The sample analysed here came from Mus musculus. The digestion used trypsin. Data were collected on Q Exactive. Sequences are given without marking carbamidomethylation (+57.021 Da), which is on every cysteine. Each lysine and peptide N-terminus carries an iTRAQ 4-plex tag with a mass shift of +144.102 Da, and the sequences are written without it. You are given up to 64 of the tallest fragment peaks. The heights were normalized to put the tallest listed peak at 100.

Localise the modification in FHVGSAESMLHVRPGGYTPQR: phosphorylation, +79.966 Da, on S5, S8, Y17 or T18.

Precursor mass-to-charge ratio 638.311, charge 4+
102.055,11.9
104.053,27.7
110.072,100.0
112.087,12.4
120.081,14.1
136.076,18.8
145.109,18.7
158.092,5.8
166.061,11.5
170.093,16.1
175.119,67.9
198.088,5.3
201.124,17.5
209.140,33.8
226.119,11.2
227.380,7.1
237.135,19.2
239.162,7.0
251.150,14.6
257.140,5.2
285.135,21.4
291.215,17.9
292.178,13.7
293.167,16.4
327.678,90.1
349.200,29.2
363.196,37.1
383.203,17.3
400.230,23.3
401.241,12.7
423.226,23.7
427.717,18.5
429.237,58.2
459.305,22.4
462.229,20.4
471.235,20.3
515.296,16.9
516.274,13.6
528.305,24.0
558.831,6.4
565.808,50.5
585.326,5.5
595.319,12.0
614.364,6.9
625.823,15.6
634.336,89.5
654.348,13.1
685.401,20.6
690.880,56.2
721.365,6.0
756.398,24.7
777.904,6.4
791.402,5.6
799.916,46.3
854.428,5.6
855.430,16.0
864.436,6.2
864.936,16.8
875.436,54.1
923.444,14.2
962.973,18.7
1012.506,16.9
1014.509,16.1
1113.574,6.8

Modification at S5 explains y14²⁺ at 799.916 and y15²⁺ at 864.436; modification at S8 does not. Supporting ion data: y10²⁺ at 565.808, y11²⁺ at 634.336 and y12²⁺ at 690.880. Fit: S5, not Y17. The modification must be on S5, not on T18, to fit y10²⁺ at 565.808, y11²⁺ at 634.336 and y12²⁺ at 690.880. Result: site S5, FHVGS[+79.9663]AESMLHVRPGGYTPQR.

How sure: firm, 99%
Ion assignments:
ion	m/z
y1 +R	175.119
y3 +PQ	400.230
y6 +GYT	721.365
y8 +PG	875.436
y9²⁺ +R	516.274
y10²⁺ +V	565.808
y11²⁺ +H	634.336
y11³⁺	423.226
y12²⁺ +L	690.880
y13²⁺ +M	756.398
y14²⁺ +S	799.916
y15²⁺ +E	864.436
b1 +F	292.178
b2 +H	429.237
b3 +V	528.305
b4 +G	585.326
b4²⁺	293.167
y1-NH3	158.092
y3-NH3	383.203
y9-NH3	1014.509
y10-NH3	1113.574
y11-NH3²⁺	625.823
y14-NH3²⁺	791.402
y15-H2O²⁺	855.430
y18-H3PO4²⁺	962.973
y19-H3PO4²⁺	1012.506
b5-H3PO4	654.348
b5-H3PO4²⁺	327.678
b6-H3PO4²⁺	363.196
b7-H3PO4	854.428
b7-H3PO4²⁺	427.717
b8-H3PO4²⁺	471.235
a2	401.241
internal HV-CO	209.140
internal PQ	226.119
internal HV	237.135
internal LH	251.150
imm. E	102.055
imm. M	104.053
imm. H	110.072
imm. R-NH3	112.087
imm. F	120.081
imm. Y	136.076
cleaved tag	145.109